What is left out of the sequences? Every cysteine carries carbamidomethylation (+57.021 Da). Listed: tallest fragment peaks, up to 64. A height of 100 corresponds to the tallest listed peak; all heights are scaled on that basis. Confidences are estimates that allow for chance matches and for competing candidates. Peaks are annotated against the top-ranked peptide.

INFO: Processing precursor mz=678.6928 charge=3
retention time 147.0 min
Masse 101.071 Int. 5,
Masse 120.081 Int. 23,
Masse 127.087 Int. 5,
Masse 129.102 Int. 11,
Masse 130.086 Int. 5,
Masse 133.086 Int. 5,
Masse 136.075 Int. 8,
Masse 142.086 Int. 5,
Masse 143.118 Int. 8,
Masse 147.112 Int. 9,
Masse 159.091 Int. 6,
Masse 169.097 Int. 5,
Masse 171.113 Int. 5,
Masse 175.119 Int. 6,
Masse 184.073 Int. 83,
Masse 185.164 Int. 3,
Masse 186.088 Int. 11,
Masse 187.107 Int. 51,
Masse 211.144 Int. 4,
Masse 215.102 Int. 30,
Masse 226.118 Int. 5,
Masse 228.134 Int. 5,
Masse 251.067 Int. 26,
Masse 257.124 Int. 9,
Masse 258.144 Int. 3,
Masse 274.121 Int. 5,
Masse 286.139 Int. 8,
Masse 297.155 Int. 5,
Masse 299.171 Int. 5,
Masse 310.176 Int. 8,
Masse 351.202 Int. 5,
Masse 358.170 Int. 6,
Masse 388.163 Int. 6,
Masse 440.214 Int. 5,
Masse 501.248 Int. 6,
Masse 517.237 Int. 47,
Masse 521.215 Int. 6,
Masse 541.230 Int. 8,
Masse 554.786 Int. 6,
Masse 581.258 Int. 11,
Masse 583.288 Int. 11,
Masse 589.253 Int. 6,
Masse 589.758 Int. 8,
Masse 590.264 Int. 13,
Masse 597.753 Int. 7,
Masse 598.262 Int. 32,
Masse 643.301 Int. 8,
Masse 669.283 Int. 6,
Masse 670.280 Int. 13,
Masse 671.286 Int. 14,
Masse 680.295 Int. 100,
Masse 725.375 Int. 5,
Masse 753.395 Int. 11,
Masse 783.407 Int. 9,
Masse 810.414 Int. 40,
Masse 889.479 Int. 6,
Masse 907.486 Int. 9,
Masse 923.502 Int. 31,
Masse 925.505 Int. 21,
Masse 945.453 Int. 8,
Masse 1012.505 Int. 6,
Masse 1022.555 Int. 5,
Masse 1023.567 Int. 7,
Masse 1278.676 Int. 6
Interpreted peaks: 101.07 (imm Q); 129.10 (y1-H2O); 130.09 (y1-NH3); 136.08 (imm Y); 147.11 (y1); 187.11 (a2); 215.10 (b2); 228.13 (LGG internal); 257.12 (ANA internal); 258.14 (a3); 286.14 (b3); 299.17 (NAI internal); 310.18 (y2); 358.17 (ATAN internal); 388.16 (GGLC internal); 440.21 (b5-H2O); 583.29 (y4); 643.30 (b7); 753.40 (y6); 810.41 (y7); 923.50 (y8); 1012.51 (b11); 1022.56 (y9); 1278.68 (y12)
Ranked matches:
  DVATANAIGQAVLGGLCLYK, probability 0.99
PTMs: only the fixed ones; Precursor error: -2.5 ppm; Matched intensity: 34%; Cleavages seen: 11 of 19; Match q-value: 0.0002; From protein: Uncharacterized protein (D9Q98_000053, A0A9D4TXH2); Residues: 106-125; Species: Chlorella vulgaris; Observed mass: 2033.057 Da; Order taken from the database: D1-V2, T4-A7, G9-A11, G15-L16, C17-L18

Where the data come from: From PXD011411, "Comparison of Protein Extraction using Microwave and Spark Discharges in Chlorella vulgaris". Sample species: Chlorella vulgaris. Pellets bead-homogenised in TRIS/NaCl/TCEP buffer with CHAPS rinse; acetone precipitation, TCEP reduction, iodoacetamide alkylation, trypsin digestion, C18 stage-tip desalting; nano-LC reversed-phase C18 245 min gradient on Q Exactive, DDA Top10 HCD, label-free. Sample conditions: material: whole cells; treatment: spark discharge; extract: pellet; time: directly processed. The digest was prepared with trypsin. MS/MS on Q Exactive, fragmentation by HCD.